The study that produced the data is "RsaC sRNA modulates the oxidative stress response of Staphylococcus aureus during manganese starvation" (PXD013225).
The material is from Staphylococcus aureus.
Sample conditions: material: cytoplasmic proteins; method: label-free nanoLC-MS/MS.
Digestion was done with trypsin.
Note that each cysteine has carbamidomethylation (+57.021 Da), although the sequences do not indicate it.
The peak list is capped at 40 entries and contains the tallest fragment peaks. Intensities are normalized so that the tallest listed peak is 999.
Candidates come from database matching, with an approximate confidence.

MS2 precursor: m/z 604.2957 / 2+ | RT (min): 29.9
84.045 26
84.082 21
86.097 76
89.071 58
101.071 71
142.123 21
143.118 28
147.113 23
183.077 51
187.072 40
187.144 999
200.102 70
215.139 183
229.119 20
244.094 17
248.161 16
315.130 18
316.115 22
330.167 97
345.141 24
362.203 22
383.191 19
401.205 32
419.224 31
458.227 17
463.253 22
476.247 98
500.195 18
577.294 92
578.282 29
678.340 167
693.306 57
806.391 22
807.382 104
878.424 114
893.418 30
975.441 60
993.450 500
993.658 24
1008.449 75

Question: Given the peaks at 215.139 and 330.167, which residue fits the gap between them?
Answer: That is a gap of 115.028, so it matches aspartate (D) (residue mass 115.027).

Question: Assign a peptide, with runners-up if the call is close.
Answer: TIDAETTGGNTK
ID confidence: 0.99
Lower-ranked matches: none

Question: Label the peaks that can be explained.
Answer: y1 at 147.11 | y2 at 248.16 | y3 at 362.20 | y4 at 419.22 | y5 at 476.25 | y6 at 577.29 | y7 at 678.34 | y8 at 807.38 | y9 at 878.42 | y10 at 993.45 | b2 at 215.14 | b3 at 330.17 | b4 at 401.21 | y10-H2O at 975.44 | b4-H2O at 383.19 | a2 at 187.14 | int(DA) at 187.07 | int(ID) at 229.12 | int(DAE) at 316.12 | imm(E-H2O) at 84.05 | imm(K-NH3) at 84.08 | imm(L/I) at 86.10

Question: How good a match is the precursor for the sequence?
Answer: The theoretical value, m/z 604.2937, yields a relative error of +3.3 ppm.

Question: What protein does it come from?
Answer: Serine protease HtrA-like (degP, A0A811I6S9), residues 229 to 240 (other genes whose proteins hold it: 6).